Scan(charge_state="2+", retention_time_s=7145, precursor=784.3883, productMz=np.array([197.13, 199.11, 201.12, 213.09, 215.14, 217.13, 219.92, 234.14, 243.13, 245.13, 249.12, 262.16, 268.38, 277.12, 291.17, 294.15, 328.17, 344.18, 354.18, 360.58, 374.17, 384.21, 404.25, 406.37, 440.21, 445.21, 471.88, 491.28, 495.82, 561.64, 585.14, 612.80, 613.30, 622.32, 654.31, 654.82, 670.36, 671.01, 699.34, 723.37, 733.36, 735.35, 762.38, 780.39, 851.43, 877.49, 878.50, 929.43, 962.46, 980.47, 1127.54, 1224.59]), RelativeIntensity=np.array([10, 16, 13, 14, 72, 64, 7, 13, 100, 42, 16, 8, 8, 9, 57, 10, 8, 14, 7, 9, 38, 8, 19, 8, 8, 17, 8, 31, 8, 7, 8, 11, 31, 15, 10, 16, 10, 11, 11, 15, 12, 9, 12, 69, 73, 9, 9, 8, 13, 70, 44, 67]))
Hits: {"IETPFEAGTMSIGSK": "confident"}
Modified residues: none; Chemical formula: C68H110N16O24S; Precursor mass error: +1.3 ppm; Backbone bonds with an ion: 12 of 14; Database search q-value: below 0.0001; From protein: prolyl oligopeptidase (CT1301, Q8KCV9); Protein positions: 369-383; Organism: Chlorobaculum tepidum
Marked peaks: 199.11 is int TP, 201.12 is int SI, 215.14 is a2+, 217.13 is int PF-CO, 234.14 is y2+, 243.13 is b2+, 245.13 is int PF, 249.12 is int FE-CO, 277.12 is int FE, 291.17 is y3+, 344.18 is b3+, 374.17 is int PFE, 404.25 is y4+, 445.21 is int PFEA, 491.28 is y5+, 612.80 is y12++, 622.32 is y6+, 654.31 is y13-H2O++, 654.82 is y13-H2O++ isotope, 723.37 is y7+, 762.38 is y8-H2O+, 780.39 is y8+, 851.43 is y9+, 962.46 is y10-H2O+, 980.47 is y10+, 1127.54 is y11+, 1224.59 is y12+

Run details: The sample derives from Chlorobaculum tepidum TLS. The sample: material: whole cell lysate; time: 40 hours post incubation. Proteins were subjected to digestion with trypsin. For these spectra the fragmentation method was HCD.